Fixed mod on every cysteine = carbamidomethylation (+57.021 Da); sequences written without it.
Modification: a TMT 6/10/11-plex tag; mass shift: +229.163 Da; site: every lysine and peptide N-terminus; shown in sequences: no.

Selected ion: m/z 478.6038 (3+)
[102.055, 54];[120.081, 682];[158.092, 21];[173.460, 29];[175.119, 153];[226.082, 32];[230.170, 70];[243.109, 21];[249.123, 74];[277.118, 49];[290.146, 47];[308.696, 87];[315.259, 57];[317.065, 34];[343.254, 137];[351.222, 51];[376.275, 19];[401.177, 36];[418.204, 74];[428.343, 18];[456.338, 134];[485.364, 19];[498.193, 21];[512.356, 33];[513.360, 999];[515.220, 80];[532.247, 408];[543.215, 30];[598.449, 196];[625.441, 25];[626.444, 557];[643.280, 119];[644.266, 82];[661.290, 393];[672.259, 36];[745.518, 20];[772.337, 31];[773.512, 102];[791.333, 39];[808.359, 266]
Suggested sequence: LLGIFENQDR
How sure: 99%
Next best: none
Modified residues: only the fixed ones; Molecular formula: C61[13C]4H105N16[15N]O19; Error: +1.3 ppm; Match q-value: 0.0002; Protein: Diphosphoinositol polyphosphate phosphohydrolase 2 (NUDT4, Q9NZJ9); Organism: Homo sapiens; Order taken from the database: none
Peaks accounted for:
[102.055, 54] imm E;[120.081, 682] imm F;[158.092, 21] y1-NH3;[173.460, 29] n/a;[175.119, 153] y1;[226.082, 32] n/a;[230.170, 70] tag ion;[243.109, 21] int NQ;[249.123, 74] int FE-CO;[277.118, 49] int FE;[290.146, 47] y2;[308.696, 87] n/a;[315.259, 57] a1;[317.065, 34] n/a;[343.254, 137] b1;[351.222, 51] n/a;[376.275, 19] n/a;[401.177, 36] y3-NH3;[418.204, 74] y3;[428.343, 18] a2;[456.338, 134] b2;[485.364, 19] a3;[498.193, 21] n/a;[512.356, 33] n/a;[513.360, 999] b3;[515.220, 80] y4-NH3;[532.247, 408] y4;[543.215, 30] n/a;[598.449, 196] a4;[625.441, 25] n/a;[626.444, 557] b4;[643.280, 119] y5-H2O;[644.266, 82] y5-NH3;[661.290, 393] y5;[672.259, 36] n/a;[745.518, 20] a5;[772.337, 31] n/a;[773.512, 102] b5;[791.333, 39] y6-NH3;[808.359, 266] y6

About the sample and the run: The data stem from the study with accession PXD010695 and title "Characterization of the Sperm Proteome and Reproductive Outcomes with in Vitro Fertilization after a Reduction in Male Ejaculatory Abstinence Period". Source organism: Homo sapiens. Sample conditions: material: sperm from semen; clinical group: normal. Digestion was done with trypsin. Acquisition: HCD on Orbitrap Fusion.